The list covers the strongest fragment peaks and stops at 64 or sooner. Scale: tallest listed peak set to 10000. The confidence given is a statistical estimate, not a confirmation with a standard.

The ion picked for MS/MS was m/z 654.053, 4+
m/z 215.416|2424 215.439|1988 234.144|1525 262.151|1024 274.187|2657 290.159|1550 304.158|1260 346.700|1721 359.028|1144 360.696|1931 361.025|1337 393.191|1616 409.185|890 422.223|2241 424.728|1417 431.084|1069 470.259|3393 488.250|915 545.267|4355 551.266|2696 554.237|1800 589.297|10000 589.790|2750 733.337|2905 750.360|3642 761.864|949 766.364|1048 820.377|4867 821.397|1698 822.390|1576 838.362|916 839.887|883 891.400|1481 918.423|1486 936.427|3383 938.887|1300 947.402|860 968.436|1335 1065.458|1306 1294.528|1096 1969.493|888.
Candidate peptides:
#1 AAGRNHLQDNNKNDEDAAQESTSK (0.90)
Monoisotopic mass: 2612.1811 Da
Matched intensity: 47%
Bond coverage: 11 of 23
From protein: DNA annealing helicase and endonuclease ZRANB3 (Zranb3, Q6NZP1)
Taxon: Mus musculus
Residues whose order the peaks leave open: A1-H6, D9-K12, N13-D14, A18-Q19, S21-T22, S23-K24
Explained peaks: 589.30 b(6)-18, 750.36 y(7), 936.43 y(9), 733.34 y(7)-17, 551.27 y(5), 422.22 y(4), 360.70 b(7)^2+, 821.40 y(8), 234.14 y(2), 918.42 y(9)-18, 424.73 b(8)^2+, 1065.46 y(10), 938.89 y(17)-17^2+, 304.16 b(6)^2+, 1294.53 y(12), 947.40 y(17)^2+

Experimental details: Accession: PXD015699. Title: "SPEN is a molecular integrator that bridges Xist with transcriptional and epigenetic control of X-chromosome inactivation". Sample from Mus musculus. The sample: material: nuclear extract; extract: GFP-trap immunoprecipitate. Enzyme used for proteolysis: trypsin. Fragmentation by HCD; spectra measured on Q Exactive HF-X.